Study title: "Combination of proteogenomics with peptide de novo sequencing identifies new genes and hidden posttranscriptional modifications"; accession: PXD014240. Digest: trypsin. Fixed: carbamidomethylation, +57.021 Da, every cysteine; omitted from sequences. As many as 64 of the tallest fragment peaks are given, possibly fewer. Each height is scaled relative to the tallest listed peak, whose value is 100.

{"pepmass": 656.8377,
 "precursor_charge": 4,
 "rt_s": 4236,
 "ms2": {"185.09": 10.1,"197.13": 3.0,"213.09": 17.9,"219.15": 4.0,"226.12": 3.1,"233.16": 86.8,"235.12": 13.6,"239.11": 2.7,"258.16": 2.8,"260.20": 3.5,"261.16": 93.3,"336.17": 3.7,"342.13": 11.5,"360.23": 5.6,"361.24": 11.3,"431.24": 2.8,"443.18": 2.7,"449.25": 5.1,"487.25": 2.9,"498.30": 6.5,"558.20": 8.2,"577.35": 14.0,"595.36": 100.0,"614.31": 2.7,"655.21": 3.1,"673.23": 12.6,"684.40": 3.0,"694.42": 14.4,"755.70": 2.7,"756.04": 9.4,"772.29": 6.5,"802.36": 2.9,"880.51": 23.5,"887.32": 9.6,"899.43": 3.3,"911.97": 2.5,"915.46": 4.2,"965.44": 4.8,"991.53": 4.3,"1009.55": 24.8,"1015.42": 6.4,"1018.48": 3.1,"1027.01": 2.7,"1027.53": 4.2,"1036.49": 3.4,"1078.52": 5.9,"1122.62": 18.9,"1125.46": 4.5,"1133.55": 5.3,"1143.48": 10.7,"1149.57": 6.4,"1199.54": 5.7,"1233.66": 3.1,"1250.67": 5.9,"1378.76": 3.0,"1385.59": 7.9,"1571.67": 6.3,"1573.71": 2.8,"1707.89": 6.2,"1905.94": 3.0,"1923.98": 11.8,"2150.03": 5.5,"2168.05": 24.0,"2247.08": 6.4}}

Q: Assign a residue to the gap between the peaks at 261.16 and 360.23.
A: The gap is 99.07, which matches valine (V), residue mass 99.07.

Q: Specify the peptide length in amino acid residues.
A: Its length is 22 residues.

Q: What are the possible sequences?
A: LFVPDETDDVDKQLEWVPHTLK
Probability correct: 0.99

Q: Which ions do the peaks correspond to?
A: y2 at 260.20, y3 at 361.24, y4 at 498.30, y5 at 595.36, y6 at 694.42, y7 at 880.51, y8 at 1009.55, y9 at 1122.62, y10 at 1250.67, y11 at 1378.76, y14 at 1707.89, y15(2+) at 911.97, y16 at 1923.98, y17(2+) at 1027.01, y18 at 2168.05, y19(3+) at 755.70, b2 at 261.16, b3 at 360.23, y5-H2O at 577.35, y8-H2O at 991.53, y10-NH3 at 1233.66, y16-H2O at 1905.94, y17-NH3(2+) at 1018.48, y18-H2O at 2150.03, b19-NH3 at 2247.08, a2 at 233.16, int(PD-CO) at 185.09, int(VP) at 197.13, int(PD) at 213.09, int(PH) at 235.12, int(HT) at 239.11, int(PHT) at 336.17, int(PDE) at 342.13, int(PDET) at 443.18, int(PHTL) at 449.25, int(PDETD) at 558.20, int(PDETDD) at 673.23

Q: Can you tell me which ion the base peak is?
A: Assignment for m/z 595.36: y5, i.e. the last 5 residues (PHTLK), charge 1+.

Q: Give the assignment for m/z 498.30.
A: At m/z 498.30 the ion is y4, which denotes the last 4 residues (HTLK), charge 1+.

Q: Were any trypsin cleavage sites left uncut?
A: 1, after K12.

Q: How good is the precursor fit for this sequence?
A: The calculated m/z comes out at 656.8365, for an error of +1.8 ppm.